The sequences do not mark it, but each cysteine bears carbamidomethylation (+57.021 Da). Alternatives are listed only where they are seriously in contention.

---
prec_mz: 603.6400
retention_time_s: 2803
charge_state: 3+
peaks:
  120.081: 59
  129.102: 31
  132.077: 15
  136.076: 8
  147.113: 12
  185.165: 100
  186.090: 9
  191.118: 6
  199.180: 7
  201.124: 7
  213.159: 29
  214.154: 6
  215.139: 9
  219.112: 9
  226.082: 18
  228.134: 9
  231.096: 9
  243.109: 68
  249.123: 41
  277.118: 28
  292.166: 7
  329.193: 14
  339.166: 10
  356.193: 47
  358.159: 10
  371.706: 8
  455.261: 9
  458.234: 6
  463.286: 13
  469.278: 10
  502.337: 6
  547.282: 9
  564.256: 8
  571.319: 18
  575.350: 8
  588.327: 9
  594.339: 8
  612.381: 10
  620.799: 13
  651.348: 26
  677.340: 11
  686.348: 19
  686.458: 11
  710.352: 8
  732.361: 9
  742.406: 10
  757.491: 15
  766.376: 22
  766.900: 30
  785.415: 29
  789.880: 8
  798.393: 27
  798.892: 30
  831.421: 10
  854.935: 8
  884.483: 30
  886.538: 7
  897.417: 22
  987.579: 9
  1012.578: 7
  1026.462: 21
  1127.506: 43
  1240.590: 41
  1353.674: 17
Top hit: VINQILTEMDGMSTKK via the M+1 peak [highly likely, 85%]
Mods: none
Calculated mass: 1806.9220 Da
Bonds covered: 11 of 15
Species: Homo sapiens
Precursor neutral mass: 1807.898 Da (M+1 peak)
Residues whose order the peaks leave open: N3-Q4, G11-M12, S13-K15
Peak annotations: a(2) = 185.165, int(INQ) = 356.193, y(10) = 1127.506, y(11) = 1240.590, y(1)-H2O = 129.102, y(14)^2 13C = 798.892, b(2) = 213.159, y(14)^2 = 798.393, y(6) = 651.348, y(8) = 897.417, y(7) = 766.376, y(9) = 1026.462, y(12) = 1353.674, y(11)^2 = 620.799, y(4) = 463.286, y(1) = 147.113, y(12)^2 = 677.340, b(15)^2 = 831.421, int(INQI) = 469.278, y(13)-H2O^2 = 732.361, b(4) = 455.261, y(14)-NH3^2 = 789.880, y(10)^2 = 564.256, y(15)^2 = 854.935

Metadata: The sample derives from Homo sapiens. The digest was prepared with trypsin. Method used for fragmentation: HCD.